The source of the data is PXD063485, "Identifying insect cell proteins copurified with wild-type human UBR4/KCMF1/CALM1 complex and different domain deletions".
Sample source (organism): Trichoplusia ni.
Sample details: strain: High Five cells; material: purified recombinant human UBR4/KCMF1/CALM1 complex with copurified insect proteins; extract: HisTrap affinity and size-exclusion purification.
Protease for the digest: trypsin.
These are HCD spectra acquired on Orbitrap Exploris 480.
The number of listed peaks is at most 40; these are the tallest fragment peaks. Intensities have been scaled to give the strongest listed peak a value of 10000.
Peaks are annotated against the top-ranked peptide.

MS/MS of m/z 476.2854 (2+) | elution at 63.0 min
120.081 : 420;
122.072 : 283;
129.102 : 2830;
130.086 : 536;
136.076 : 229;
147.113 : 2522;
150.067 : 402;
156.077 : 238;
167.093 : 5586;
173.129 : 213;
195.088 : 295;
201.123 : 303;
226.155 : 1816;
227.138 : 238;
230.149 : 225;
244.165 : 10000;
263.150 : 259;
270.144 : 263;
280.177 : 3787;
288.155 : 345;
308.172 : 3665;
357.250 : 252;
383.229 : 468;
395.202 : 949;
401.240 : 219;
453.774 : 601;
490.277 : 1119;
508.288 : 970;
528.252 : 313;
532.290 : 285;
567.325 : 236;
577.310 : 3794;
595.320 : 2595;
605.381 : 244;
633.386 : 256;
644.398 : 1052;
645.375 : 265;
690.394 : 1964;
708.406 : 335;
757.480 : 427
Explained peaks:
  129.102 y1-H2O
  130.086 y1-NH3
  147.113 y1
  167.093 a1
  173.129 int(IS-CO)
  195.088 b1
  201.123 int(IS)
  226.155 y2-H2O
  227.138 y2-NH3
  244.165 y2
  270.144 int(SLS-H2O)
  280.177 a2
  288.155 int(SLS)
  308.172 b2
  357.250 y3
  395.202 b3
  401.240 int(ISLS)
  490.277 b4-H2O
  508.288 b4
  567.325 a5
  577.310 b5-H2O
  595.320 b5
  644.398 y6
  690.394 b6-H2O
  708.406 b6
  757.480 y7
Candidates, best first:
* [Carbamidomethyl]-HISLSIPK	0.70
* H[Carbamidomethyl]ISLSIPK	0.15
Same sequence; the site is what is uncertain.
Taxon: Trichoplusia ni | Measured neutral mass: 950.556 Da